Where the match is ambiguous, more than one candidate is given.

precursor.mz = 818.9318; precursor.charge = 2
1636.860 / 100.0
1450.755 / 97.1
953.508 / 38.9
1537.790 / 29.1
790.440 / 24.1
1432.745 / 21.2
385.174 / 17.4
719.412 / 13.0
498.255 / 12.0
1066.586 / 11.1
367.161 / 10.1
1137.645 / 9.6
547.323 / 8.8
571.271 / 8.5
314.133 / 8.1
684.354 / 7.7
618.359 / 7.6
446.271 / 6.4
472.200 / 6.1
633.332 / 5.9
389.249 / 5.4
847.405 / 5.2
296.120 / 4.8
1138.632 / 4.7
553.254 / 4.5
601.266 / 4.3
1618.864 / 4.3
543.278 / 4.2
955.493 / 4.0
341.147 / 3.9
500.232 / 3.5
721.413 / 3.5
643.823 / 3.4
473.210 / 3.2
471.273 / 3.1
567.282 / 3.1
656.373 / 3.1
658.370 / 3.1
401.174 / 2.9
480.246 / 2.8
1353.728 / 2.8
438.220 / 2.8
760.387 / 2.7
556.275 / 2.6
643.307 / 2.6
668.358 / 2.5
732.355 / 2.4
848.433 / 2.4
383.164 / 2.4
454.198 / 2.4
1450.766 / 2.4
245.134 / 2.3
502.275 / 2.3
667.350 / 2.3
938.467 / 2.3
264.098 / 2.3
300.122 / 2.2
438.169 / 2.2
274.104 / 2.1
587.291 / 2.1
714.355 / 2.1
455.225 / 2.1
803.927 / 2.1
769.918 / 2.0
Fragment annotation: 389.249 = y3, 446.271 = y4, 547.323 = y5, 618.359 = y6, 719.412 = y7, 790.440 = y8, 953.508 = y9, 1066.586 = y10, 1137.645 = y11, 1450.755 = y14, 1537.790 = y15, 500.232 = b5, 571.271 = b6, 684.354 = b7, 847.405 = b8, 668.358 = y13-18^2+, 1432.745 = y14-18, 760.387 = y15-18^2+, 553.254 = b6-18, 543.278 = a6, 1636.860 = precursor, 314.133 = internal PDT, 385.174 = internal PDTA, 498.255 = internal PDTAI
Match: VSPDTAIYATATGNKK
Conf.: 99%
Modifications: none; Chemical formula: C71H117N19O25; Calculated monoisotopic mass: 1635.8468 Da; Precursor error: +1.4 ppm; Protein match: Beta-barrel porin type 2 (CCNA_00162, A0A0H3C3X1); Organism: Caulobacter vibrioides; Precursor neutral mass: 1635.849 Da; Specificity: one end was not made by the enzyme

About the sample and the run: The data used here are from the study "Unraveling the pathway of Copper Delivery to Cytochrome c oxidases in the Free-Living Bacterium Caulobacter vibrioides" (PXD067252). Sample: Caulobacter vibrioides NA1000. Experimental condition: strain: NA1000; material: whole cells. The protease here was trypsin. Instrument used: timsTOF Pro.